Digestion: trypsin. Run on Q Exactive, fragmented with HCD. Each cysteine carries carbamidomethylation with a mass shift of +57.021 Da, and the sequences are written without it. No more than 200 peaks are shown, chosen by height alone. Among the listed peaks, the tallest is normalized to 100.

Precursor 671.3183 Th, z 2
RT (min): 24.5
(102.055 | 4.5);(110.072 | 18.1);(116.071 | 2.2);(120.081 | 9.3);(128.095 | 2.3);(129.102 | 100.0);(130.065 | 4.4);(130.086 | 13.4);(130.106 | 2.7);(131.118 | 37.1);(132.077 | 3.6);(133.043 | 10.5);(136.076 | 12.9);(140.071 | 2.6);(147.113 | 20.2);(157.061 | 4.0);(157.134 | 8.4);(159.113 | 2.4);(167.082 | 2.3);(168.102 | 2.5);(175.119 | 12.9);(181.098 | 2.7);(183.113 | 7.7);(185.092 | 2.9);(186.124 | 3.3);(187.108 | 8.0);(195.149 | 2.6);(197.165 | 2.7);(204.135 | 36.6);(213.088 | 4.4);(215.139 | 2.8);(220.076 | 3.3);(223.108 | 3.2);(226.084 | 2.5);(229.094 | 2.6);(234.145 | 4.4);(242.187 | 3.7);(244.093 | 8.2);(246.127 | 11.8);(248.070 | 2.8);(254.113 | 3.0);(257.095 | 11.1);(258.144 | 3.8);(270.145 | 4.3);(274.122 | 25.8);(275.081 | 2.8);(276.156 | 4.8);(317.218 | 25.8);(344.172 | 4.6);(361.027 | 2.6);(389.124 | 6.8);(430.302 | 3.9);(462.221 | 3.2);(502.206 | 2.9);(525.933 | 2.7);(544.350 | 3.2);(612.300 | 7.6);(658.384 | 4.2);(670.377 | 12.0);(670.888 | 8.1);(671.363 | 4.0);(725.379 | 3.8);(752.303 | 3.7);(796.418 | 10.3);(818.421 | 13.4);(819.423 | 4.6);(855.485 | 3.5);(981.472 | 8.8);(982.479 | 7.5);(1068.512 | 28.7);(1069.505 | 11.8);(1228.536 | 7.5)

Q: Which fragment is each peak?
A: 147.113 -> y1 +K; 204.135 -> y2 +G; 317.218 -> y3 +L; 430.302 -> y4 +I; 544.350 -> y5 +N; 658.384 -> y6 +N; 818.421 -> y7 +C; 981.472 -> y8 +Y; 1068.512 -> y9 +S; 1228.536 -> y10 +C; 274.122 -> b2 +IC; 129.102 -> y1-18; 130.086 -> y1-17; 186.124 -> y2-18; 187.108 -> y2-17; 246.127 -> a2; 389.124 -> int CNN; 502.206 -> int CNNI; 133.043 -> immonium C(cam); 136.076 -> immonium Y; 130.106 -> y1-18 M+1; 819.423 -> y7 M+1; 982.479 -> y8 M+1

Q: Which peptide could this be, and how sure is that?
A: ICSYCNNILGK
Chance of being right: 99%

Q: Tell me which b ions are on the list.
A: b2.

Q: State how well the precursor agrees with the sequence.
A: Expected m/z 671.3181; deviation +0.3 ppm.

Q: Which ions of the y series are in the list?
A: y1, y2, y3, y4, y5, y6, y7, y8, y9 and y10.